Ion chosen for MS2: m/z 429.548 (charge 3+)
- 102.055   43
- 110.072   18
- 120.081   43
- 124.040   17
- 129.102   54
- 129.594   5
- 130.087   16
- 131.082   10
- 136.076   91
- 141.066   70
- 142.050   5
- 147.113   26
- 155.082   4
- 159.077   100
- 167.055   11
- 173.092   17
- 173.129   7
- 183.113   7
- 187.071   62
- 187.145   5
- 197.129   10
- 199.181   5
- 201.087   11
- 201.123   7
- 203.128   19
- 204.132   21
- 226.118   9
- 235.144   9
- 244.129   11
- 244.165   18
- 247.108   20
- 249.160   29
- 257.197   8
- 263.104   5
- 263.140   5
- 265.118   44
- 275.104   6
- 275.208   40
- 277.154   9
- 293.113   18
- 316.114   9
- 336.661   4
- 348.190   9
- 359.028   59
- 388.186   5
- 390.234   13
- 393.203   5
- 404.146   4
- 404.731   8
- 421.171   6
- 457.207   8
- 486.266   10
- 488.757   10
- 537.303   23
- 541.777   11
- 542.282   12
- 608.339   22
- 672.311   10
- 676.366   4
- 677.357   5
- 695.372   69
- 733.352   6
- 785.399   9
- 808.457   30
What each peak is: y1 147.113, y2 275.208, y3 390.234, y4 537.303, y5 608.339, y6 695.372, y6(2+) 348.190, y7 808.457, y7(2+) 404.731, y8(2+) 486.266, b2 187.071, b3 316.114, y1-H2O 129.102, y1-NH3 130.087, y2-H2O 257.197, y2-NH3(2+) 129.594, y6-H2O 677.357, y9-H2O(2+) 541.777, a2 159.077, internal LS-CO 173.129, internal LS-H2O 183.113, internal LS 201.123, internal DK 244.129, internal YL-CO 249.160, internal FD 263.104, internal EY-CO 265.118, internal EY-H2O 275.104, internal YL 277.154, internal EY 293.113, internal SAFD 421.171, immonium E 102.055, immonium F 120.081, immonium Y 136.076, y9-H2O(2+) 13C 542.282
Best candidate: GEEYLSAFDKK (99%)
Modified residues: none | Molecular formula: C58H87N13O20 | Monoisotopic mass: 1285.6190 Da | Explained intensity: 68% | Bond coverage: 9 of 10 | Protein: Protein PRRC2B (PRRC2B, Q5JSZ5) | Protein positions: 801-811 | Order taken from the database: G1-E2

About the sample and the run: This sample is of Homo sapiens origin. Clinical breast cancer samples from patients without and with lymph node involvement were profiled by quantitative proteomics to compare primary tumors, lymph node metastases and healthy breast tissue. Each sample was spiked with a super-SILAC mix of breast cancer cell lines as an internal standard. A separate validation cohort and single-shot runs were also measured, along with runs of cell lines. Sample details: strain: MCF7; material: cell line. The digestion used trypsin. Fragmentation | HCD.